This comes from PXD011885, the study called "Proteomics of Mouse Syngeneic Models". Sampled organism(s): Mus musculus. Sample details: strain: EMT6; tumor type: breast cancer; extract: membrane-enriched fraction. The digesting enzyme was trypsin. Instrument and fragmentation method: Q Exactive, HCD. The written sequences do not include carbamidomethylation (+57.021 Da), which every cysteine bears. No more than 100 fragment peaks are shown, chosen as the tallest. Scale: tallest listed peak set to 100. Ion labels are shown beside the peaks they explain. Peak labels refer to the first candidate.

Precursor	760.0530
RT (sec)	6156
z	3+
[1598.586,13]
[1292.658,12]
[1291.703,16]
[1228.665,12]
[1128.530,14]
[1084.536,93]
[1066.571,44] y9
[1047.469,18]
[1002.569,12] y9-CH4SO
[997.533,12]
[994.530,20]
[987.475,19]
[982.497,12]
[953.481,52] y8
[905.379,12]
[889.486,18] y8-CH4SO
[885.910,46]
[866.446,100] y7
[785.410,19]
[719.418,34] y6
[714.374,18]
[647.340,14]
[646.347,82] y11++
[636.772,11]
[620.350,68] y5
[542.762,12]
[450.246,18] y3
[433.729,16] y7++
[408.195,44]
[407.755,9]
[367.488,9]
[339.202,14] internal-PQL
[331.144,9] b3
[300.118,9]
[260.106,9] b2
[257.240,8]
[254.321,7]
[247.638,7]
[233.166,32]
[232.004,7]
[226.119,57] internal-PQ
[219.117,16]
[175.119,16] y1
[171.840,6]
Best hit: MQAQATVEGAPQLSM(+15.99)VGLFQR
Chance of being right: 99%
Chemical formula: C97H160N28O31S2
Mass error: +5.5 ppm
Explained intensity: 51%
Backbone bonds with an ion: 10 of 20
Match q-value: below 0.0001
Source protein: Mitochondrial adenyl nucleotide antiporter SLC25A24 (Slc25a24, Q8BMD8)
Residues: 411-431
Organism: Mus musculus
Neutral mass: 2277.137 Da